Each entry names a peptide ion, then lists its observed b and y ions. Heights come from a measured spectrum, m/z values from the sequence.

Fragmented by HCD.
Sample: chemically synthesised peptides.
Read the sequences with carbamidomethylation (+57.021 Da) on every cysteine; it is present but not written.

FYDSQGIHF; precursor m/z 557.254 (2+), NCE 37
166.086 / 7.7 (y1)
303.145 / 100.0 (y2)
311.139 / 6.1 (b2)
416.229 / 4.1 (y3)
426.166 / 2.9 (b3)
473.251 / 15.1 (y4)
601.309 / 2.4 (y5)
688.341 / 14.3 (y6)
803.368 / 25.6 (y7)
948.421 / 1.5 (b8)
966.432 / 7.9 (y8)

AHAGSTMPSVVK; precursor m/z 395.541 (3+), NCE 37
105.055 / 0.8 (b2++)
147.113 / 36.4 (y1)
173.128 / 5.1 (y3++)
209.103 / 100.0 (b2)
246.181 / 33.2 (y2)
265.171 / 12.0 (y5++)
280.140 / 33.6 (b3)
337.162 / 19.5 (b4)
345.250 / 8.6 (y3)
424.194 / 8.9 (b5)
432.282 / 27.9 (y4)
525.242 / 9.9 (b6)
529.334 / 40.6 (y5)
660.375 / 1.1 (y6)

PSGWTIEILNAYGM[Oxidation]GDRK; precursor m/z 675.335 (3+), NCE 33
147.113 / 23.2 (y1)
159.092 / 43.1 (imm(W))
185.092 / 54.9 (b2)
242.114 / 27.8 (b3)
303.214 / 46.3 (y2)
340.163 / 12.3 (y6++)
421.695 / 23.9 (y7++)
428.193 / 28.0 (b4)
457.213 / 19.6 (y8++)
475.262 / 24.0 (y4)
514.235 / 22.1 (y9++)
529.241 / 27.7 (b5)
570.777 / 19.2 (y10++)
622.298 / 9.7 (y5)
627.319 / 16.7 (y11++)
642.325 / 31.0 (b6)
679.319 / 82.6 (y6)
691.840 / 21.4 (y12++)
748.382 / 22.2 (y13++)
771.367 / 100.0 (b7)
798.906 / 30.3 (y14++)
842.383 / 63.2 (y7)
884.451 / 60.6 (b8)
913.420 / 43.2 (y8)
920.457 / 27.9 (y16++)
963.973 / 29.0 (y17++)
997.535 / 14.8 (b9)
1027.463 / 67.8 (y9)
1140.547 / 36.2 (y10)
1253.631 / 21.4 (y11)
1382.673 / 15.7 (y12)

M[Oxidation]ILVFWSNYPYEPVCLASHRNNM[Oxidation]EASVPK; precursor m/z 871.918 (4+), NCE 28
147.113 / 12.4 (y1)
244.166 / 56.2 (y2)
261.127 / 88.3 (b2)
374.211 / 100.0 (b3)
473.279 / 34.2 (b4)
501.303 / 6.6 (y5)
620.348 / 19.5 (b5)
642.649 / 18.2 (y17+++)
693.333 / 12.9 (y12++)
728.852 / 6.5 (y13++)
772.368 / 39.4 (y20+++)
785.394 / 11.0 (y14++)
806.427 / 19.1 (b6)
826.723 / 8.5 (y21+++)
827.401 / 14.0 (b20+++)
865.409 / 22.0 (y15++)
865.415 / 22.0 (b21+++)
891.424 / 6.2 (y8)
893.459 / 8.5 (b7)
914.943 / 6.9 (y16++)
963.470 / 83.4 (y17++)
1005.467 / 11.3 (y9)
1007.502 / 22.8 (b8)
1027.991 / 39.5 (y18++)
1109.523 / 20.8 (y19++)
1158.049 / 92.9 (y20++)
1170.565 / 14.7 (b9)
1239.581 / 7.4 (y21++)
1240.598 / 9.4 (b20++)
1297.620 / 10.5 (b21++)
1340.118 / 7.2 (y23++)

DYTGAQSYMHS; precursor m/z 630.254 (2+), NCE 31
243.109 / 100.0 (y2)
279.098 / 95.5 (b2)
374.149 / 45.0 (y3)
376.655 / 5.8 (y6++)
380.145 / 24.2 (b3)
412.174 / 4.4 (y7++)
437.167 / 7.2 (b4)
440.685 / 1.2 (y8++)
491.208 / 25.4 (y9++)
508.204 / 9.3 (b5)
537.213 / 31.4 (y4)
572.740 / 0.8 (y10++)
577.732 / 2.5 (b10++)
624.245 / 74.3 (y5)
636.262 / 1.0 (b6)
723.294 / 1.2 (b7)
752.303 / 35.4 (y6)
823.340 / 34.4 (y7)
880.362 / 97.6 (y8)
981.409 / 76.5 (y9)
1154.457 / 1.7 (b10)

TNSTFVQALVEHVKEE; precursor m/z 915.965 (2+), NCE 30
148.060 / 10.3 (y1)
216.098 / 100.0 (b2)
303.130 / 49.7 (b3)
404.178 / 13.1 (b4)
405.198 / 90.2 (y3)
504.266 / 34.7 (y4)
551.246 / 22.4 (b5)
641.325 / 77.1 (y5)
650.314 / 18.5 (b6)
714.380 / 11.2 (y12++)
770.368 / 63.3 (y6)
808.420 / 11.4 (y14++)
842.439 / 22.7 (b15++)
849.410 / 20.8 (b8)
869.436 / 50.9 (y7)
982.520 / 52.1 (y8)
1053.557 / 79.5 (y9)
1181.616 / 84.0 (y10)
1280.684 / 79.1 (y11)
1327.664 / 14.7 (b12)
1426.733 / 11.4 (b13)
1427.753 / 45.7 (y12)
1528.801 / 14.9 (y13)
1615.833 / 11.7 (y14)

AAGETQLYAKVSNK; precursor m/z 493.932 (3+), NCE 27
143.081 / 20.8 (b2)
147.113 / 1.6 (y1)
200.103 / 2.7 (b3)
261.156 / 1.1 (y2)
288.179 / 0.2 (y5++)
323.698 / 0.7 (y6++)
329.146 / 1.0 (b4)
348.188 / 3.5 (y3)
405.229 / 1.6 (y7++)
447.256 / 2.8 (y4)
461.771 / 1.7 (y8++)
525.801 / 3.6 (y9++)
558.252 / 0.2 (b6)
575.351 / 2.6 (y5)
576.325 / 21.9 (y10++)
640.846 / 6.8 (y11++)
646.388 / 4.5 (y6)
669.357 / 100.0 (y12++)
671.336 / 0.4 (b7)
704.875 / 20.5 (y13++)
809.452 / 8.8 (y7)
922.536 / 5.5 (y8)
1050.594 / 1.4 (y9)
1151.642 / 0.6 (y10)

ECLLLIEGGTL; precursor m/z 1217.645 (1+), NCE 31
290.081 / 16.9 (b2)
403.165 / 100.0 (b3)
516.249 / 87.1 (b4)
629.333 / 80.8 (b5)
742.417 / 17.7 (b6)

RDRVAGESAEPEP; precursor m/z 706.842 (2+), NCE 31
116.071 / 11.3 (y1)
272.135 / 14.1 (b2)
342.166 / 21.8 (y3)
392.707 / 8.3 (b7++)
471.741 / 6.6 (b9++)
536.263 / 73.1 (b10++)
584.789 / 12.7 (b11++)
649.310 / 100.0 (b12++)
1071.518 / 12.0 (b10)
1141.548 / 9.5 (y11)

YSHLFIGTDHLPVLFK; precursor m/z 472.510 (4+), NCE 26
147.113 / 10.5 (y1)
294.181 / 18.2 (y2)
302.197 / 14.7 (y5++)
324.661 / 5.0 (b5++)
358.739 / 1.5 (y6++)
381.203 / 0.9 (b6++)
388.162 / 14.2 (b3)
391.189 / 5.1 (b10+++)
407.265 / 13.6 (y3)
413.908 / 0.7 (y11+++)
427.268 / 7.9 (y7++)
428.884 / 1.8 (b11+++)
461.235 / 2.4 (b12+++)
484.782 / 7.4 (y8++)
501.246 / 16.0 (b4)
506.334 / 3.8 (y4)
535.306 / 9.9 (y9++)
546.312 / 5.1 (y14+++)
563.816 / 100.0 (y10++)
575.323 / 33.5 (y15+++)
586.280 / 18.7 (b10++)
603.386 / 55.5 (y5)
620.358 / 25.5 (y11++)
642.822 / 5.4 (b11++)
648.314 / 38.9 (b5)
691.349 / 1.0 (b12++)
693.893 / 6.8 (y12++)
716.471 / 8.8 (y6)
740.883 / 3.2 (b13++)
750.435 / 9.5 (y13++)
761.398 / 4.0 (b6)
797.425 / 1.1 (b14++)
853.529 / 3.0 (y7)
968.556 / 1.7 (y8)
1034.494 / 5.3 (b9)

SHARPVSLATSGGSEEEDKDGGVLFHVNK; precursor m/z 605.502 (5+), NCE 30
131.081 / 16.2 (y2++)
147.113 / 69.9 (y1)
225.098 / 17.8 (b2)
249.145 / 25.6 (y4++)
261.156 / 52.9 (y2)
322.679 / 51.3 (y5++)
360.224 / 34.6 (y3)
368.198 / 54.8 (b7++)
379.221 / 37.4 (y6++)
424.741 / 79.6 (b8++)
460.259 / 87.4 (b9++)
497.283 / 84.4 (y4)
510.783 / 57.1 (b10++)
607.338 / 36.3 (y11++)
611.320 / 81.8 (b13++)
639.638 / 47.8 (y18+++)
644.352 / 100.0 (y5)
664.852 / 47.1 (y12++)
668.648 / 40.5 (y19+++)
719.358 / 48.8 (b15++)
729.373 / 64.6 (y13++)
735.390 / 29.4 (b7)
757.436 / 49.8 (y6)
783.879 / 23.7 (b16++)
793.894 / 38.8 (y14++)
858.415 / 64.3 (y15++)
919.511 / 40.0 (b9)
958.953 / 41.1 (y18++)
1002.469 / 58.2 (y19++)
1084.496 / 37.3 (b22++)